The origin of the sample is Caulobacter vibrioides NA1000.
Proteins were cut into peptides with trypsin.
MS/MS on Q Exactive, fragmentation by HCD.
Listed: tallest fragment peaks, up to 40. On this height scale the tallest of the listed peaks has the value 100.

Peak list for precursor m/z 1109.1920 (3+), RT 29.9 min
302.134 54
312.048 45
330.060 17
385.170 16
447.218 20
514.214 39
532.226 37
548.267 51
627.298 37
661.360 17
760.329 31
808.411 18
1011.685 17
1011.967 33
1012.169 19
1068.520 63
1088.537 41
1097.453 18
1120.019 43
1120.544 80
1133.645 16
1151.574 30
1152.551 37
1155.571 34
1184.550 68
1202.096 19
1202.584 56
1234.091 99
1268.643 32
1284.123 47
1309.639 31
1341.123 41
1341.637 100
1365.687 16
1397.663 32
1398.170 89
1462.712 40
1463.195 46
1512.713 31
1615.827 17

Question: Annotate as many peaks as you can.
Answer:
b3	302.134
b4-H2O	385.170
y4	447.218
b5-H2O	514.214
b5	532.226
y5	548.267
b6-H2O	627.298
y6	661.360
b7	760.329
y7	808.411
y9	1068.520
y19++	1120.019
y20-CH4SO++	1152.551
y10	1155.571
y20++	1184.550
y21++	1234.091
y11	1268.643
y23++	1341.123
y24++	1397.663
y24++ M+1	1398.170
y26++	1512.713

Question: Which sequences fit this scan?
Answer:
#1 TAETELDVVEGM(+15.99)QFDRGYLSPYFITNADK | near certain

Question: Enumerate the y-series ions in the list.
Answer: y4, y5, y6, y7, y9, y10, y11, y19, y20, y21, y23, y24 and y26.

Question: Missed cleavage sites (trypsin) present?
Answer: 1: after R16.